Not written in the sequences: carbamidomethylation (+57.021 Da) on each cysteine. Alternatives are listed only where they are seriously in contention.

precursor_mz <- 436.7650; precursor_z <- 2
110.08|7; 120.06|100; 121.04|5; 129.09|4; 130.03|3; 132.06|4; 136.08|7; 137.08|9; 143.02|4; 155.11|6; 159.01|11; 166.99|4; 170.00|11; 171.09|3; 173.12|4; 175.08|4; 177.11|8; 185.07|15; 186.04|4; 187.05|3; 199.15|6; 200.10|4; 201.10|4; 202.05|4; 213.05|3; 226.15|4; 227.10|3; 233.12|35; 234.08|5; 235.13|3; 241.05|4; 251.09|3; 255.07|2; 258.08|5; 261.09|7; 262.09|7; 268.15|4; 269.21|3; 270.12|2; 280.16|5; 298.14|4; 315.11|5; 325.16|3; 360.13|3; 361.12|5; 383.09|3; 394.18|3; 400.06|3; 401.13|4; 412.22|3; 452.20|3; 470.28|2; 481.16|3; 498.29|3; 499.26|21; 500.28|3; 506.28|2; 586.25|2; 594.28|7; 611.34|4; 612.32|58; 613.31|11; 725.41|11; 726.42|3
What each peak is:
612.32	y5
233.12	a2
499.26	y4
185.07	y1
613.31	y5 13C
725.41	y6
261.09	b2
594.28	y5-H2O
280.16	y2-H2O
298.14	y2
412.22	y3
726.42	y6 13C
500.28	y4 13C
394.18	y3-H2O
Top candidate: FLLSNIR(+10.01) (99%)
Monoisotopic mass: 871.5155 Da; Error: -0.1 ppm; Intensity explained: 38%; Cleavages seen: 6 of 6; Protein: 1,4-alpha-glucan-branching enzyme (GBE1, Q04446); Position in protein: 337-343; Protein's organism: Homo sapiens; Precursor neutral mass: 871.515 Da; Stretches of unproven order: none

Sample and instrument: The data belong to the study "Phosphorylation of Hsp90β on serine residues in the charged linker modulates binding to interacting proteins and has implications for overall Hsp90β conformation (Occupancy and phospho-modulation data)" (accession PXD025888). Species sampled: Homo sapiens. Tandem mass spectra were obtained on Orbitrap Fusion. Fragments were measured at unit resolution, so match them within 0.5 m/z.